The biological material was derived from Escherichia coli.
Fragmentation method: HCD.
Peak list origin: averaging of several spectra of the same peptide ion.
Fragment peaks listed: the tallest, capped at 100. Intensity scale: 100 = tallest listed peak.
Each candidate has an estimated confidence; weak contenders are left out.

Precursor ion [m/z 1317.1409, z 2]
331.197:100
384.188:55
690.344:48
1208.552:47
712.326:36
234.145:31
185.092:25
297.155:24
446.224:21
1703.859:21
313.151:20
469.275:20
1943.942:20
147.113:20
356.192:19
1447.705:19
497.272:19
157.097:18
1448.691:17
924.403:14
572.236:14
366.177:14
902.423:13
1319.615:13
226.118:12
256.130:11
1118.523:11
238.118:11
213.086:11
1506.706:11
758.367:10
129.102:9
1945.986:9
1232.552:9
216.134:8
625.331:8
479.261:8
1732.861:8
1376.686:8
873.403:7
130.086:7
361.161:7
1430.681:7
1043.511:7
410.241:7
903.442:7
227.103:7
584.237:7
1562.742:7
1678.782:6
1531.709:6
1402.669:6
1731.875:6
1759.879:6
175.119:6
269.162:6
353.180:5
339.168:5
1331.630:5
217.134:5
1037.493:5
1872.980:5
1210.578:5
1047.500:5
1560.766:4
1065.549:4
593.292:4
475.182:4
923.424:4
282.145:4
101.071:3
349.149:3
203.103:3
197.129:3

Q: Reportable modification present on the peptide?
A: Yes. What should be reported: a sodium ion in place of a proton on D19.

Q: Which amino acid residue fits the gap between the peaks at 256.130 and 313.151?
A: The step is 57.021; glycine (G) has residue mass 57.021 and matches it.

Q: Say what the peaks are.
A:
331.197: y3
384.188: b5
690.344: y6
234.145: y2
185.092: b2
297.155: internal PAGA
446.224: y4
313.151: b4
469.275: a6
1943.942: b19
147.113: y1
356.192: a5
1447.705: y13
497.272: b6
157.097: a2
1448.691: y13 M+1
924.403: y8
366.177: b5-H2O
226.118: internal PAG
256.130: b3
238.118: b3-H2O
213.086: internal DP
129.102: y1-H2O
216.134: y2-H2O
625.331: b7
479.261: b6-H2O
130.086: y1-NH3
1430.681: y13-NH3
410.241: internal PAGAI
227.103: internal PE
1562.742: y14
1037.493: y9
593.292: y5
101.071: imm(Q)

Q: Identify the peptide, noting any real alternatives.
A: SPAGAIQFEAVDAPEIIPDPFDPSK plus a sodium ion in place of a proton (+21.982 Da), site not determined - 99%

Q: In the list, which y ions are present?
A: y1, y2, y3, y4, y5, y6, y8, y9, y13 and y14.

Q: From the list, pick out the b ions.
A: b2, b3, b4, b5, b6, b7 and b19.

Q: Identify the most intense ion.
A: It is y3 at m/z 331.197: the last 3 residues (PSK), charge 1+.